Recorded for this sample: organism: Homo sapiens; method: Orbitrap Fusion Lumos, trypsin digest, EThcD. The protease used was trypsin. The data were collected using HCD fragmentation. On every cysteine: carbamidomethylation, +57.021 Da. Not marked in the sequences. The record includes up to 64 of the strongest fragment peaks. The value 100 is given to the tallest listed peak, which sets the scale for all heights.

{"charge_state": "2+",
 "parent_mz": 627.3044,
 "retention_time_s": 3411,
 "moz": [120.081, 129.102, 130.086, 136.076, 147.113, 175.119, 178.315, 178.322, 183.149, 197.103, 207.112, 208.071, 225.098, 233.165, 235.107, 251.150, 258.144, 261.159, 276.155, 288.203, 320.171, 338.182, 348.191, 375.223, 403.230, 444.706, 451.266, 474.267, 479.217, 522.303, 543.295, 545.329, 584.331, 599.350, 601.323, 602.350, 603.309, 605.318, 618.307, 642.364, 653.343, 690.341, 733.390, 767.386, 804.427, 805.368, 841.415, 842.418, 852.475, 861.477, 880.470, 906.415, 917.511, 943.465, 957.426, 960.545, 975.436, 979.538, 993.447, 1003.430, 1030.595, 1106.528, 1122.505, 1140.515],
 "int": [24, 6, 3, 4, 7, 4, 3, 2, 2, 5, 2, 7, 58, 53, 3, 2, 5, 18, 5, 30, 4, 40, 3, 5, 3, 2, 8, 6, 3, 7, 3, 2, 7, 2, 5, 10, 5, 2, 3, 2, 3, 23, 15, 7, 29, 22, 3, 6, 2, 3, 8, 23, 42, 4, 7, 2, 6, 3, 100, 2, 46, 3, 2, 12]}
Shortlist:
1) LFSTDSEADLR, very high, 99%
Modifications: none; Explained intensity: 46%; Bond coverage: 10 of 10; Neutral mass: 1252.594 Da
Peak labels: 175.12 y1 | 288.20 y2 | 403.23 y3 | 474.27 y4 | 603.31 y5 | 690.34 y6 | 805.37 y7 | 906.42 y8 | 993.45 y9 | 1140.52 y10 | 261.16 b2 | 348.19 b3 | 444.71 y8-H2O^2+ | 975.44 y9-H2O | 1122.51 y10-H2O | 233.17 a2 | 207.11 internal-FS-CO | 235.11 internal-FS | 120.08 immonium F
Likely interfering peptide: SHLLAMGGLVEK, charge 2, m/z 627.85; its peaks: 147.11 y1 | 225.10 b2 | 276.16 y2 | 338.18 b3 | 375.22 y3 | 451.27 b4 | 522.30 b5 | 545.33 y5 | 602.35 y6 | 653.34 b6 | 733.39 y7 | 767.39 b8 | 804.43 y8 | 880.47 b9 | 917.51 y9 | 979.54 b10 | 1030.60 y10